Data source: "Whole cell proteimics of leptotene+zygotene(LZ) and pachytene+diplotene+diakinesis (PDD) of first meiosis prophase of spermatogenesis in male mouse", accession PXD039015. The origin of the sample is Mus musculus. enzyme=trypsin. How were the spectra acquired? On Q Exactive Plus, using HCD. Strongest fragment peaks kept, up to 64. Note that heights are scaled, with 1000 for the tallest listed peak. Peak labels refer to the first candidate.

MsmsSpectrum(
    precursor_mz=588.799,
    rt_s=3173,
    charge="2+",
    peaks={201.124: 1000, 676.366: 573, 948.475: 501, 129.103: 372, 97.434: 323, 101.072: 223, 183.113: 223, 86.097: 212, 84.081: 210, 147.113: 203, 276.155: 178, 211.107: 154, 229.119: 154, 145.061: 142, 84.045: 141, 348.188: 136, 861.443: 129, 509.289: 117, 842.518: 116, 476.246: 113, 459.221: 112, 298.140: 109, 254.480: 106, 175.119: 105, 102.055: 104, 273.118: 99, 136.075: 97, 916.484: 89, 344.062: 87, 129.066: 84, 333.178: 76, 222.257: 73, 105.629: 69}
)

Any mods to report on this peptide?
Negative.

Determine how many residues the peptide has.
A total of 11 residues.

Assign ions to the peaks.
84.045 [imm E-H2O], 84.081 [imm K-NH3], 86.097 [imm L/I], 101.072 [imm Q], 102.055 [a1], 129.103 [y1-H2O], 145.061 [internal SG], 147.113 [y1], 201.124 [a2], 211.107 [b2-H2O], 229.119 [b2], 273.118 [internal SGQ], 298.140 [b3-H2O], 348.188 [y3], 459.221 [y4-NH3], 476.246 [y4], 676.366 [y6], 861.443 [y8], 948.475 [y9]

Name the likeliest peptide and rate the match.
1. EVSGQSLQNSK - 99%

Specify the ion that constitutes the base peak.
The ion a2 gives the peak at m/z 201.124; it corresponds to the first 2 residues (EV), charge 1+, minus CO.

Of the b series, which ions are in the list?
b2.

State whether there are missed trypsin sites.
Zero.

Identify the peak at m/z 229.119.
The signal at m/z 229.119 is annotated b2: the first 2 residues (EV), charge 1+.